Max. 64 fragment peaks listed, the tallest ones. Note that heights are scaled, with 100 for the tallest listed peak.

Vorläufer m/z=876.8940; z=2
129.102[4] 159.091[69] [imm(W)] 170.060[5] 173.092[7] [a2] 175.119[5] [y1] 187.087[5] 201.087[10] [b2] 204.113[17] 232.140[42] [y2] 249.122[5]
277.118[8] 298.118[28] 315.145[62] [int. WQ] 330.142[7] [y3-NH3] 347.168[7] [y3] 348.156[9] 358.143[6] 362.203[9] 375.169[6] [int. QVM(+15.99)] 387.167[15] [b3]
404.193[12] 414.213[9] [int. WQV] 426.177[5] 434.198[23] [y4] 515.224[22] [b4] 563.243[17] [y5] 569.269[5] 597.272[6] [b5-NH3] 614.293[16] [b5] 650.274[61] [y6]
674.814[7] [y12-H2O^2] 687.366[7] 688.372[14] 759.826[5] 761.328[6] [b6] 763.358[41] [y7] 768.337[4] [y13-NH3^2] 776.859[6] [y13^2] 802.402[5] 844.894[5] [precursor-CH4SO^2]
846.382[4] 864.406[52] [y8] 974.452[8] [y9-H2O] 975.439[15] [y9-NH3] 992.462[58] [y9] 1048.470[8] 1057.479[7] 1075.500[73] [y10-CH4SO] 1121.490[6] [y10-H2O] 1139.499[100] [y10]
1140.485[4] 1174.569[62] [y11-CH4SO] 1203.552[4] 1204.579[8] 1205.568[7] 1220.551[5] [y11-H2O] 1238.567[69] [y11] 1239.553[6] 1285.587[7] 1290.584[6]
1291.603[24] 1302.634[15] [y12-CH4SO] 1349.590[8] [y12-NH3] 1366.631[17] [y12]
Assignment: AEWQVM(+15.99)QTLSESDGR, probability 99%
PTMs: oxidation on M6 | Error: -2.9 ppm | Bonds covered: 13 of 14 | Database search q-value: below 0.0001 | Protein match: Protein transport protein SEC31 (SMACR_06728, A0A8S8ZL78) | Position in protein: 429-443 | Measured neutral mass: 1751.773 Da

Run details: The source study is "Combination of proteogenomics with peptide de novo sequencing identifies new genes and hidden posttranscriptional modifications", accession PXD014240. Organism: Sordaria macrospora. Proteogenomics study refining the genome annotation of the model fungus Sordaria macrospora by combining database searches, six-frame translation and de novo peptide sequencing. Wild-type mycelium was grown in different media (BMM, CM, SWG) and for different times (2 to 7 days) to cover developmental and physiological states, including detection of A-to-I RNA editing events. Sample conditions: strain: R19027 (wild type); genotype: wild type; genome: PRJNA391581; material: mycelium; time: 7 days; medium: BMM liquid medium; method: trypsin digestion, pH 8. enzyme=trypsin.